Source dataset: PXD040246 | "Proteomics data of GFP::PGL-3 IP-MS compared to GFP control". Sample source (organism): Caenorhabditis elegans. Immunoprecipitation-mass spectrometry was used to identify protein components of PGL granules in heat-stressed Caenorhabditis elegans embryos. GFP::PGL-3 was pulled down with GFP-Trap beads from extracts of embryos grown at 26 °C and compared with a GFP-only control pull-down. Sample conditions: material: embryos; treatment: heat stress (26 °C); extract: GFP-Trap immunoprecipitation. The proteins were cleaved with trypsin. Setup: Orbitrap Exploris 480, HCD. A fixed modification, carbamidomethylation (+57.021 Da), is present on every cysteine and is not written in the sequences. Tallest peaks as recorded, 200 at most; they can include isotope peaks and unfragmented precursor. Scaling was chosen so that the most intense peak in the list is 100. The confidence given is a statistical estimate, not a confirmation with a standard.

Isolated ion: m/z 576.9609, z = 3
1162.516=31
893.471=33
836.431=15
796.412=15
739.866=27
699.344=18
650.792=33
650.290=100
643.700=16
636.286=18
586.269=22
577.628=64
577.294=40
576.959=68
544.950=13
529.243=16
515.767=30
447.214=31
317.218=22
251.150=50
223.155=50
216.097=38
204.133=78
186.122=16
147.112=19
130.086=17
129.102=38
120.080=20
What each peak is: y1 at 147.11, y2 at 204.13, y3 at 317.22, y8 at 893.47, y9++ at 515.77, y13++ at 739.87, y14++ at 796.41, b2 at 251.15, b6 at 699.34, b8++ at 447.21, b11++ at 650.29, y1-H2O at 129.10, y1-NH3 at 130.09, y2-H2O at 186.12, a2 at 223.16, precursor+++ at 576.96, Imm-F at 120.08, precursor+++ iso1 at 577.29, precursor+++ iso2 at 577.63, b11++ iso1 at 650.79
Leading candidate: HLSDVFHGYNELLGK [99%]
Bond coverage: 9 of 14 | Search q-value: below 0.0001 | Source protein: Mannosyl-oligosaccharide glucosidase (mogs-1, Q19426) | Location: 207-221 | Taxon: Caenorhabditis elegans | Observed mass: 1727.861 Da | Order not fixed by the main ion series: S3-F6, Y9-E11